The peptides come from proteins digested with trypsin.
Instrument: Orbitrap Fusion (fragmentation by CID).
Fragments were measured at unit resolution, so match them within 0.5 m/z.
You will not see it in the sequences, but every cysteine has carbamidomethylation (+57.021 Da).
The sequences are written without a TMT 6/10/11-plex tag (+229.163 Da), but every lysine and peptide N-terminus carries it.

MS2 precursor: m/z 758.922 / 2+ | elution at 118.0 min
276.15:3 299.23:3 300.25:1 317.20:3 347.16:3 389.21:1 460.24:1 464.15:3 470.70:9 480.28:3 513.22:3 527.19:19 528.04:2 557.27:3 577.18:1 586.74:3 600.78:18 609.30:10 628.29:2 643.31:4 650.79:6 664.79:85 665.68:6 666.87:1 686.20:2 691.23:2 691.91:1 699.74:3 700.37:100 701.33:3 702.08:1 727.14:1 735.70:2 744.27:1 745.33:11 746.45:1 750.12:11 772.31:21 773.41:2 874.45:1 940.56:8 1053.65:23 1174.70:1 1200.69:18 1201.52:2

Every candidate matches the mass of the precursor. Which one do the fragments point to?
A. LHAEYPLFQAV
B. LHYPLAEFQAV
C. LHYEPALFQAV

Which one? C, LHYEPALFQAV.

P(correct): 0.99
Peak identities:
700.37: b10²⁺
664.79: b9²⁺
1053.65: b7
772.31: b4
527.19: b7²⁺
1200.69: b8
600.78: b8²⁺
750.12: p-H2O²⁺
745.33: y7
470.70: b6²⁺
940.56: b6
643.31: b3
480.28: b2
464.15: y4
317.20: y3
299.23: y3-H2O
1201.52: b8 13C
773.41: b4 13C
746.45: y7 13C